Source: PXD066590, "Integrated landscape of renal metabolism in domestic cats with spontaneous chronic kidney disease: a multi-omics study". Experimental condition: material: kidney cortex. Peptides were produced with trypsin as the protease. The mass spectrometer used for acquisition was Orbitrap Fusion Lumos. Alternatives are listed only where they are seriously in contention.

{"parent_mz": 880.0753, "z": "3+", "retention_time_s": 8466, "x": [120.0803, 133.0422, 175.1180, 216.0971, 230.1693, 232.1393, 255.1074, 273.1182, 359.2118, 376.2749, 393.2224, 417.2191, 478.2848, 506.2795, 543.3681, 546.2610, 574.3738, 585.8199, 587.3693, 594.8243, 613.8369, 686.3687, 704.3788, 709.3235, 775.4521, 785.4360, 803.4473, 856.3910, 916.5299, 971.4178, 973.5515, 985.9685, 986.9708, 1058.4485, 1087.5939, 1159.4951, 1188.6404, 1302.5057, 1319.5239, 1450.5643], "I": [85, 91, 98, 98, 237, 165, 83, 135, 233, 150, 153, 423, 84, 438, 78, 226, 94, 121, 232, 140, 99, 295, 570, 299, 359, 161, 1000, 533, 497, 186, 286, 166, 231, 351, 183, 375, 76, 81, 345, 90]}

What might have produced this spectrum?
[+229.1629]-EFPTVLGNTMC[+57.0215]TSDFYEGQGR
Confidence: 99%

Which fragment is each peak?
120.08 Imm-F | 133.04 Imm-C(cam) | 175.12 y1 | 216.10 internal-NT | 230.17 whole tag | 232.14 y2 | 255.11 internal-GNT-H2O | 273.12 internal-GNT | 359.21 b1 | 417.22 y4 | 478.28 a2 | 506.28 b2 | 546.26 y5 | 686.37 b4-H2O | 704.38 b4 | 709.32 y6 | 775.45 a5 | 785.44 b5-H2O | 803.45 b5 | 856.39 y7 | 916.53 b6 | 971.42 y8 | 973.55 b7 | 1058.45 y9 | 1087.59 b8 | 1159.50 y10 | 1188.64 b9 | 1302.51 y11-NH3 | 1319.52 y11 | 1450.56 y12

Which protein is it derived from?
Uridine phosphorylase 1 (UPP1, A0ABI7XSI2), residues 238 to 258.